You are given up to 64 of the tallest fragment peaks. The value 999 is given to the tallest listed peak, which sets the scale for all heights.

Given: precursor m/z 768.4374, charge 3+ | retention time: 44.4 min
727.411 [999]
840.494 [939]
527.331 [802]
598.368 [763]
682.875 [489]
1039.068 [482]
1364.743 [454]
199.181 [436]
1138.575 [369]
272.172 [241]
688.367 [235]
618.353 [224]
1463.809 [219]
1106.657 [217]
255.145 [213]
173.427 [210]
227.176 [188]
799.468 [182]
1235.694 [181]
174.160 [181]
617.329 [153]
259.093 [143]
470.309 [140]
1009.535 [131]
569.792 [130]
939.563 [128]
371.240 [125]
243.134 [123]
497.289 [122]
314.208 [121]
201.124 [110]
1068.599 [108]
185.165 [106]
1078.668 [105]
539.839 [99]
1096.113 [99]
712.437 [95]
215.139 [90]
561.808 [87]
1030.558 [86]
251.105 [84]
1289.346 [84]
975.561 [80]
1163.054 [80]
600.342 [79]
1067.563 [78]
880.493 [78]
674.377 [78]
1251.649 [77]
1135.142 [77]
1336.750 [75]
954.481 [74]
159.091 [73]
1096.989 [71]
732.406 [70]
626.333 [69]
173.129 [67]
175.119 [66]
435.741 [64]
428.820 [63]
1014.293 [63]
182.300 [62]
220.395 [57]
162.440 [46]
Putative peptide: LLSIERSPPIEEVIQ(+0.98)AGVVPR (confident)
PTMs: deamidation on Q15; Monoisotopic mass: 2302.2896 Da; Precursor neutral mass: 2302.290 Da
Fragment assignments: 173.129 -> internal LS-CO, 175.119 -> y_1, 199.181 -> a_2, 201.124 -> internal LS, 215.139 -> internal IE-CO, 227.176 -> b_2, 243.134 -> internal IE, 255.145 -> y_2-NH3, 259.093 -> internal EE, 272.172 -> y_2, 314.208 -> b_3, 371.240 -> y_3, 470.309 -> y_4, 497.289 -> b_9++, 527.331 -> y_5, 598.368 -> y_6, 618.353 -> b_11++, 682.875 -> b_12++, 712.437 -> b_6, 727.411 -> y_7, 732.406 -> b_13++, 799.468 -> b_7, 840.494 -> y_8, 939.563 -> y_9, 975.561 -> b_9-H2O, 1030.558 -> y_19-NH3++, 1039.068 -> y_19++, 1068.599 -> y_10, 1078.668 -> a_10, 1106.657 -> b_10, 1235.694 -> b_11, 1336.750 -> a_12, 1364.743 -> b_12, 1463.809 -> b_13

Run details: The digesting enzyme was trypsin. Acquired on Orbitrap Fusion with HCD.